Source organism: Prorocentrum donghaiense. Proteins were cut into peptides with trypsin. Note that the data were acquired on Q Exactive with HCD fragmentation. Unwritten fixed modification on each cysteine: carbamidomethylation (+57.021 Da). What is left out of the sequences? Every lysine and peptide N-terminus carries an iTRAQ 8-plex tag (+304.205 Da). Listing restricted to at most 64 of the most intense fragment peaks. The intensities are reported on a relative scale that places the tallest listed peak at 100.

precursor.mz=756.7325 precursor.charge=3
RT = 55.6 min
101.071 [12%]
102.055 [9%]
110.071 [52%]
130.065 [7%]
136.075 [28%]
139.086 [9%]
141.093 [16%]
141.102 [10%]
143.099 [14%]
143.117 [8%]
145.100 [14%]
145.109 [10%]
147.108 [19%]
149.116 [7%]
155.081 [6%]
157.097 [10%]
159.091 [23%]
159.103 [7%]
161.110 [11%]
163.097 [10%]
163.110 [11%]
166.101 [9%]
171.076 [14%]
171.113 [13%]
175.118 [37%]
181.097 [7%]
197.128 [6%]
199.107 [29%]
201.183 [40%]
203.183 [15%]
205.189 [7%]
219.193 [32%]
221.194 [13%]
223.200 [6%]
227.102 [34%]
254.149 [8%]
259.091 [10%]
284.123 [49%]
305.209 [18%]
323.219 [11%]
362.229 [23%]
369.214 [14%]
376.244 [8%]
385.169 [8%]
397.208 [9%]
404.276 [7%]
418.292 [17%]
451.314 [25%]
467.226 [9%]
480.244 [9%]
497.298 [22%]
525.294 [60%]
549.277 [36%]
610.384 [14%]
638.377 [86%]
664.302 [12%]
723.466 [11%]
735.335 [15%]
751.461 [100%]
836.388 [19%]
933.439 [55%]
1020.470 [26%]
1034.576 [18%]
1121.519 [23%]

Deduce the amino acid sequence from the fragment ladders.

With m/z 756.7325 and charge 3+, the precursor has a neutral mass of 2267.176 Da.

y series, C-terminal residue first, counted from water plus a proton (19.018):
y1 175.118: +156.100 = R
y(n) 549.277: +374.159 = an unassigned stretch
y(n) 664.302: +115.025 = D
y(n) 735.335: +71.033 = A
y(n) 836.388: +101.053 = T
y(n) 933.439: +97.051 = P
y(n) 1020.470: +87.031 = S
y(n) 1121.519: +101.049 = T
The last y ion falls 1146.66 short of MH+, which corresponds to an unassigned stretch

b ladder, read from the N-terminal end, beginning with a proton (1.007):
b1 362.229: +361.222 = G with the terminal +304.21
b2 525.294: +163.065 = Y
b3 638.377: +113.083 = L/I
b4 751.461: +113.084 = L/I
b(n) 1034.576: +283.115 = a mass that would fit P + W

Between the cleavages of b 1034.576 and y 1121.519, by the precursor mass: 113.10 = L/I

Reading, N- to C-terminus: GYLL{283.115}LTSPTAD{374.159}R (unresolved stretches are given as masses). I and L are not distinguished.

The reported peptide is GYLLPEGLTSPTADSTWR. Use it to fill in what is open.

283.115 Da is PEG, whose residues add up to 283.117.
374.159 Da is STW, whose residues add up to 374.159.
Peptide mass: 2267.174 Da (calculated).

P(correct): 99%
Annotation:
102.055: imm E
136.075: imm Y
143.117: int(GL-CO)
159.091: imm W
171.113: int(GL)
175.118: y1
181.097: int(PT-H2O)
199.107: int(PT)
227.102: int(PE)
284.123: int(PEG)
305.209: intact tag
362.229: b1
385.169: int(PTAD)
397.208: int(LPEG)
467.226: y8++
497.298: a2
525.294: b2
549.277: y4
610.384: a3
638.377: b3
664.302: y5
723.466: a4
735.335: y6
751.461: b4
836.388: y7
933.439: y8
1020.470: y9
1034.576: b7
1121.519: y10